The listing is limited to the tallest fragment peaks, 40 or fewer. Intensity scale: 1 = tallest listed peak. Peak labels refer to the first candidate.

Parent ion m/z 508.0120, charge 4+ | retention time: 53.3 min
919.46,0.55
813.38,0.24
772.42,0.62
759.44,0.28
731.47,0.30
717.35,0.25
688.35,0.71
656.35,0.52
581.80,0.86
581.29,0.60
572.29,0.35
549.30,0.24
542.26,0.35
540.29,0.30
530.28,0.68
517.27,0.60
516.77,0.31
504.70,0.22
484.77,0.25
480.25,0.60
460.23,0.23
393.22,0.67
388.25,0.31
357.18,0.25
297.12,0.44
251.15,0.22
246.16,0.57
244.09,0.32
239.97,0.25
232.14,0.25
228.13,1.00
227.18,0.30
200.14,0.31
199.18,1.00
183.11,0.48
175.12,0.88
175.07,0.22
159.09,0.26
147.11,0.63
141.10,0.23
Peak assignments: y1 +R (175.12) | y2 +A (246.16) | y3 +F (393.22) | y4 +H (530.28) | y5 +K[+114.0429] (772.42) | y6 +M[+15.9949] (919.46) | y6²⁺ (460.23) | y7²⁺ +L (516.77) | y8²⁺ +E (581.29) | b2 +LN (228.13) | b3 +E (357.18) | b5 +AN (542.26) | y7-CH4SO²⁺ (484.77) | y8-CH4SO²⁺ (549.30) | y8-H2O²⁺ (572.29) | a2 (200.14) | int. NE (244.09) | y8²⁺ 13C (581.80)
What it could be:
- LNEANLNVELM[+15.9949]K[+114.0429]HFAR (0.99)
Modified residues: oxidation on M11 and a diglycine remnant of ubiquitin on K12; Calculated monoisotopic mass: 2028.0211 Da; Intensity explained: 51%; Cleavages seen: 11 of 15; From protein: N-terminal kinase-like protein (Scyl1, Q9EQC5); Taxon: Mus musculus; Order not fixed by the main ion series: L1-N2, A4-N5, L6-V8

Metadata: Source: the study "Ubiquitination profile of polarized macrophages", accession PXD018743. The analysed material came from Mus musculus. For digestion, trypsin was used. Note that the data were acquired on Q Exactive with HCD fragmentation.